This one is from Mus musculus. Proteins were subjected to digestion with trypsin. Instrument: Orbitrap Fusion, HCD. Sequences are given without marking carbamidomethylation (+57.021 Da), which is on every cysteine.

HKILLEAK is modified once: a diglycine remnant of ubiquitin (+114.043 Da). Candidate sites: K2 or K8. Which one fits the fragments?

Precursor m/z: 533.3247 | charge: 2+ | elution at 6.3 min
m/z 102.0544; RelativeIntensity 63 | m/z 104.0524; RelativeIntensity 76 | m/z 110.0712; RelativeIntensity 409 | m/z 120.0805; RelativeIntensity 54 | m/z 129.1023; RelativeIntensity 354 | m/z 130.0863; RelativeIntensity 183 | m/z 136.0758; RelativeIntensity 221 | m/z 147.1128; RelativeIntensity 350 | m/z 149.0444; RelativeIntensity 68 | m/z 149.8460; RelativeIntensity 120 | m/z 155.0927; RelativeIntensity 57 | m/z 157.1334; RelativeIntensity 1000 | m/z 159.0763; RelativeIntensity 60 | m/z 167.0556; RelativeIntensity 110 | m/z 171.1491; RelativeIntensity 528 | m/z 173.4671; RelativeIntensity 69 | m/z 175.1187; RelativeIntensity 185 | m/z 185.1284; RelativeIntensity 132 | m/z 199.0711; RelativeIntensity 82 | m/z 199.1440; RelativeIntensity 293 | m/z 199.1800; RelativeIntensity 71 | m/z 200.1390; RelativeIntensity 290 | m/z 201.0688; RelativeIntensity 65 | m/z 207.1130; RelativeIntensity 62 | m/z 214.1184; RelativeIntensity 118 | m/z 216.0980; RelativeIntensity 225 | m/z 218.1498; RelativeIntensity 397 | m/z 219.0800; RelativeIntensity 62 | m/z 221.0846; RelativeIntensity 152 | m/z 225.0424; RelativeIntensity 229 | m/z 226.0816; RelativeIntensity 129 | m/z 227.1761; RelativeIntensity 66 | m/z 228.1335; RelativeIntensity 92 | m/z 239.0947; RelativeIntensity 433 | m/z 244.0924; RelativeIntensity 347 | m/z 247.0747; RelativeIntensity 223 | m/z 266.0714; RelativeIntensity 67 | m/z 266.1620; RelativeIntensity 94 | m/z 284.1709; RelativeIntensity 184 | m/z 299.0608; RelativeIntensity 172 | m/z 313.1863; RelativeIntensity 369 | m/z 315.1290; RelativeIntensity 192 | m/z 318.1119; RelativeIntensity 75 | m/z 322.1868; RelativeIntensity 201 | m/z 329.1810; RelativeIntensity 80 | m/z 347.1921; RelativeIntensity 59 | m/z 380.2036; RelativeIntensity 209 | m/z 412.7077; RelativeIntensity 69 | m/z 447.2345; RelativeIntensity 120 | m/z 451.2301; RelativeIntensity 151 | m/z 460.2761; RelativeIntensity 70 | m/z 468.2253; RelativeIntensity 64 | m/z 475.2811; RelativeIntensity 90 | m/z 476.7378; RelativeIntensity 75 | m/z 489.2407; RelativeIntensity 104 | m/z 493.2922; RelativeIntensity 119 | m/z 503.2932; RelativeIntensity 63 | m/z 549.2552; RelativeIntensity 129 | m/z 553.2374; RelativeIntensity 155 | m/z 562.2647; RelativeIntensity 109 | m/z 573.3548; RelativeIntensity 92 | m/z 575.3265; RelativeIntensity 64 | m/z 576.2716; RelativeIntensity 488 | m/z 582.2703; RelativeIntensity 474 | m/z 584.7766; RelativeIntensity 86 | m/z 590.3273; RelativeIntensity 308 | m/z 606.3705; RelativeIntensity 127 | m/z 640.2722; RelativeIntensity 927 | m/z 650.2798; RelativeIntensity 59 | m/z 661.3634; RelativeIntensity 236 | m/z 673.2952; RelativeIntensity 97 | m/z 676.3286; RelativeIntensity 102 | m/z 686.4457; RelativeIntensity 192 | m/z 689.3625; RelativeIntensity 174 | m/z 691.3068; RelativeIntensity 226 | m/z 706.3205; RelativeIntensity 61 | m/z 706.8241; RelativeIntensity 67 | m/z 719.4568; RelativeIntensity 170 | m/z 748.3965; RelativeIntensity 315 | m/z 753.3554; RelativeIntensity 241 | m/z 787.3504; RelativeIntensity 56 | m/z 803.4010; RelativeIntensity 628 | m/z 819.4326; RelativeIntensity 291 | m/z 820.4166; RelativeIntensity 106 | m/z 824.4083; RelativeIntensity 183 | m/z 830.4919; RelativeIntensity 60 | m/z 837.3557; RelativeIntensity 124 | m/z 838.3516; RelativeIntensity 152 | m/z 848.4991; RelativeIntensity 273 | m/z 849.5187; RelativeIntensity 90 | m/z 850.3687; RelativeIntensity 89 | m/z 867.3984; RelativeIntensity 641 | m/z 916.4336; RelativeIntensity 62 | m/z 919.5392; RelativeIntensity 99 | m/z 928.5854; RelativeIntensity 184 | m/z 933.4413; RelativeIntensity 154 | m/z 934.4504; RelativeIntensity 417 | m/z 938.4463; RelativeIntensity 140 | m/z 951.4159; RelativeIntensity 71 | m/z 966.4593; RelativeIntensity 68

The fragment evidence, y1 at 147.1128, y2 at 218.1498 and b6 at 848.4991, agrees with K2 but not with K8. It is on K2, making the peptide HK(gg)ILLEAK.

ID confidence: 0.99
Identified fragments: {"imm. E": 102.0544, "imm. H": 110.0712, "y1-H2O": 129.1023, "y1-NH3": 130.0863, "y1": 147.1128, "y2-H2O": 200.1390, "y2": 218.1498, "y3-H2O": 329.1810, "y3": 347.1921, "b2": 380.2036, "y4": 460.2761, "b3-H2O": 475.2811, "b3": 493.2922, "y5": 573.3548, "b4": 606.3705, "y6": 686.4457, "b5": 719.4568, "b6-H2O": 830.4919, "b6": 848.4991, "b7": 919.5392, "y7": 928.5854}